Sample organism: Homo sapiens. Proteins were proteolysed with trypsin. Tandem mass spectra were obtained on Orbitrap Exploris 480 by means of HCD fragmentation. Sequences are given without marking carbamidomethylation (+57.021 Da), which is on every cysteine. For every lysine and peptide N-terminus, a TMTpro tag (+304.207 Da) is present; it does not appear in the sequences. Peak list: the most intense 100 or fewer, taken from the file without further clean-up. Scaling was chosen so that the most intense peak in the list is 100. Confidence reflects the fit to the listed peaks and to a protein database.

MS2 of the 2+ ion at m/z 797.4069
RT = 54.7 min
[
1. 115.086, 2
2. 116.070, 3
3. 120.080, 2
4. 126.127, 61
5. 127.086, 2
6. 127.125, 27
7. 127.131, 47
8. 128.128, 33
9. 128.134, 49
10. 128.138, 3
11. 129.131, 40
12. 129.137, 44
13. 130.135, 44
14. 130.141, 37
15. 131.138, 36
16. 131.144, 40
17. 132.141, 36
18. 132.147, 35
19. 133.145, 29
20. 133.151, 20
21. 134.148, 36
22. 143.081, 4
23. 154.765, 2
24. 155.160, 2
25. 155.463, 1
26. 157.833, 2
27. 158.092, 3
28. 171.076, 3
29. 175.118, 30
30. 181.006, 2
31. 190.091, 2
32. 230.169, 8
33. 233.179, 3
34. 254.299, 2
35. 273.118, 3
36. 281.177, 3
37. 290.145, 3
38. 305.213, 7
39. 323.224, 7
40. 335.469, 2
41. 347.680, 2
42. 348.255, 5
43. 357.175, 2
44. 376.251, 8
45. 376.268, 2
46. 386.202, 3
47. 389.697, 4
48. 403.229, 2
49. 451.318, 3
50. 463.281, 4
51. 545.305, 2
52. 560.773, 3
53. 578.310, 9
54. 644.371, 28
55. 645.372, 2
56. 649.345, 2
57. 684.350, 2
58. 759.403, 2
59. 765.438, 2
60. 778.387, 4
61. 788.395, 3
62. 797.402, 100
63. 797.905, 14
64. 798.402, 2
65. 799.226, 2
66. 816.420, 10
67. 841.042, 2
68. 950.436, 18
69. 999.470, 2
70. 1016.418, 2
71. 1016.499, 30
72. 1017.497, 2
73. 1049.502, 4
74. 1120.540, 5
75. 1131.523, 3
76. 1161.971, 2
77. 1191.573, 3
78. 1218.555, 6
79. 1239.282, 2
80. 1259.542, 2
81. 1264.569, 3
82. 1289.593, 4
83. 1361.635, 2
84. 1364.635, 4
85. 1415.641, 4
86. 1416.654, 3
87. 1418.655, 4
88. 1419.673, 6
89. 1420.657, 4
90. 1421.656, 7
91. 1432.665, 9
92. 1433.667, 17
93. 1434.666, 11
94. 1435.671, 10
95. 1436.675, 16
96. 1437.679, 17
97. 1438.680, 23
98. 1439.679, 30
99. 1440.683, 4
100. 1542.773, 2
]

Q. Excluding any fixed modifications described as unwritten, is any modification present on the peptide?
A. Yes, it is modified: deamidation on N12.

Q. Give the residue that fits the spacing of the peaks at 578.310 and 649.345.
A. They sit 71.035 apart, and that matches alanine (A) (residue mass 71.037).

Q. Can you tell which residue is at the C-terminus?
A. The residue is arginine (R).

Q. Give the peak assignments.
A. 115.086 -> int. AA-CO, 126.127 -> tag reporter, 127.125 -> tag reporter, 127.131 -> tag reporter, 128.128 -> tag reporter, 128.134 -> tag reporter, 128.138 -> tag reporter, 129.131 -> tag reporter, 129.137 -> tag reporter, 130.135 -> tag reporter, 130.141 -> tag reporter, 131.138 -> tag reporter, 131.144 -> tag reporter, 132.141 -> tag reporter, 132.147 -> tag reporter, 133.145 -> tag reporter, 133.151 -> tag reporter, 134.148 -> tag reporter, 143.081 -> int. AA, 158.092 -> y_1-NH3, 175.118 -> y_1, 273.118 -> y_2-NH3, 290.145 -> y_2, 305.213 -> cleaved tag, 348.255 -> a_1, 357.175 -> int. DVAA, 376.251 -> b_1, 386.202 -> y_3-NH3, 403.229 -> y_3, 463.281 -> b_2, 545.305 -> y_5, 578.310 -> b_3, 644.371 -> y_6, 645.372 -> y_6 isotope, 649.345 -> b_4, 759.403 -> y_7, 778.387 -> b_5, 788.395 -> precursor-H2O^2+, 797.402 -> precursor^2+, 797.905 -> precursor^2+ isotope, 798.402 -> precursor^2+ 2nd isotope, 816.420 -> y_8, 950.436 -> b_7, 999.470 -> y_10-NH3, 1016.499 -> y_10, 1017.497 -> y_10 isotope, 1049.502 -> b_8, 1120.540 -> b_9, 1131.523 -> y_11, 1191.573 -> b_10, 1218.555 -> y_12

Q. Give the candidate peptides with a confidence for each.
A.
1) ASDAEGDVAALN(deam)R [99%]

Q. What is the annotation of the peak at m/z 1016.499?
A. The peak at m/z 1016.499 is the ion y_10, which here means the last 10 residues (AEGDVAALNR), charge 1+.

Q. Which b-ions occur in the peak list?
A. b1, b2, b3, b4, b5, b7, b8, b9 and b10.

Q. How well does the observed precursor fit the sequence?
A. Error in ppm: +1.6 (calculated m/z 797.4056).

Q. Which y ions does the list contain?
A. y1, y2, y3, y5, y6, y7, y8, y10, y11 and y12.